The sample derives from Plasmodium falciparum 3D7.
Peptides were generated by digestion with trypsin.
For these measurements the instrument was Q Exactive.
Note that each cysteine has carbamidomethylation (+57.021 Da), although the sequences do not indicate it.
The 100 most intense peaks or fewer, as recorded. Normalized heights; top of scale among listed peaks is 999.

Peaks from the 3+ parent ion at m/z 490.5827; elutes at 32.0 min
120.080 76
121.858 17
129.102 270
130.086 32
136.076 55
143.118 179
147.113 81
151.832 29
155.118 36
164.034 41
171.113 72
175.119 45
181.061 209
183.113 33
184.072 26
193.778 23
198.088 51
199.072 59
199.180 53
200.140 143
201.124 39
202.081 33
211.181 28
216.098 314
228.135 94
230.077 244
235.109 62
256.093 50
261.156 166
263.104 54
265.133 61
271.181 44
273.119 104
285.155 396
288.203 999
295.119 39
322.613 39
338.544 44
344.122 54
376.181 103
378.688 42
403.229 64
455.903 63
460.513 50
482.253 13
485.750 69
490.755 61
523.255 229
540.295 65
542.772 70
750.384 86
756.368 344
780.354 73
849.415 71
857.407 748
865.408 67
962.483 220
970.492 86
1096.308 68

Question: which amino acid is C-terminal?
Residue: arginine (R).

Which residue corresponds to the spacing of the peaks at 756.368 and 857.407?
gap=101.039; residue=threonine (T); residue mass=101.048

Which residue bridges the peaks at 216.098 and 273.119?
With a residue mass of 57.021, glycine (G) matches the gap of 57.021.

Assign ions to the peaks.
175.119 is y1, 288.203 is y2, 403.229 is y3, 540.295 is y4, 756.368 is y6, 378.688 is y6²⁺, 857.407 is y7, 970.492 is y8, 485.750 is y8²⁺, 542.772 is y9²⁺, 216.098 is b2, 273.119 is b3, 271.181 is y2-NH3, 523.255 is y4-NH3, 198.088 is b2-H2O, 199.072 is b2-NH3, 256.093 is b3-NH3, 143.118 is int GI-CO, 171.113 is int GI, 200.140 is int IN-CO, 228.135 is int IN, 285.155 is int GIN

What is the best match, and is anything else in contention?
SQGINLTSEHDIR (99%)

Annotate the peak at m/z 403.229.
The ion at m/z 403.229 is y3, corresponding to the last 3 residues (DIR), charge 1+.